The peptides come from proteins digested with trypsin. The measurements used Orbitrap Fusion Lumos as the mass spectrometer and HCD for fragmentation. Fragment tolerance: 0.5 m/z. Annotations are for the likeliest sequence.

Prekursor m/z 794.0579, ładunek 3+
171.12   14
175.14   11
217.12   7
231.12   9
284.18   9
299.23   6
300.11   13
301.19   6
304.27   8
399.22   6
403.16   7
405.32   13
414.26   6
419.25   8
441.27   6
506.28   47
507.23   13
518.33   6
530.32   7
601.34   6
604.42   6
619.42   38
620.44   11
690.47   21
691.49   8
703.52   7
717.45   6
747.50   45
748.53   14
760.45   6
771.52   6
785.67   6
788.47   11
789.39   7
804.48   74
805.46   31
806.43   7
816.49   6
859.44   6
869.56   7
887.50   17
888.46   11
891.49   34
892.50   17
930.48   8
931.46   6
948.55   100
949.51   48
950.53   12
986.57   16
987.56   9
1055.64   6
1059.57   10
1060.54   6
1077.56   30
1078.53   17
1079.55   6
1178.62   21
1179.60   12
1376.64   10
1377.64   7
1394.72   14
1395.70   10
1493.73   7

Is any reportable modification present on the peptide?
None to report.

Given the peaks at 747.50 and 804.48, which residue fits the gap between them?
Gap of 56.98 observed, consistent with residue mass 57.02 for glycine (G).

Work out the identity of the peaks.
* 175.14 = y1 +R
* 304.27 = y2 +E
* 405.32 = y3 +T
* 506.28 = y4 +T
* 619.42 = y5 +I
* 690.47 = y6 +A
* 747.50 = y7 +G
* 804.48 = y8 +G
* 891.49 = y9 +S
* 948.55 = y10 +G
* 1077.56 = y11 +E
* 1178.62 = y12 +T
* 1394.72 = y14 +SE
* 1493.73 = y15 +V
* 171.12 = b2 +GI
* 284.18 = b3 +L
* 788.47 = b8
* 887.50 = b9 +V
* 986.57 = b10 +V
* 601.34 = y5-H2O
* 930.48 = y10-H2O
* 1059.57 = y11-H2O
* 1376.64 = y14-H2O
* 771.52 = b8-NH3
* 869.56 = b9-H2O
* 1055.64 = b11-H2O
* 760.45 = a8
* 507.23 = y4 M+1
* 620.44 = y5 M+1
* 691.49 = y6 M+1
* 748.53 = y7 M+1
* 789.39 = b8 M+1
* 805.46 = y8 M+1
* 888.46 = b9 M+1
* 892.50 = y9 M+1
* 949.51 = y10 M+1
* 987.56 = b10 M+1
* 1078.53 = y11 M+1
* 1179.60 = y12 M+1
* 1395.70 = y14 M+1

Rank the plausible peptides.
1) GILGQDGFVVSETEGSGGAITTER: high, 99%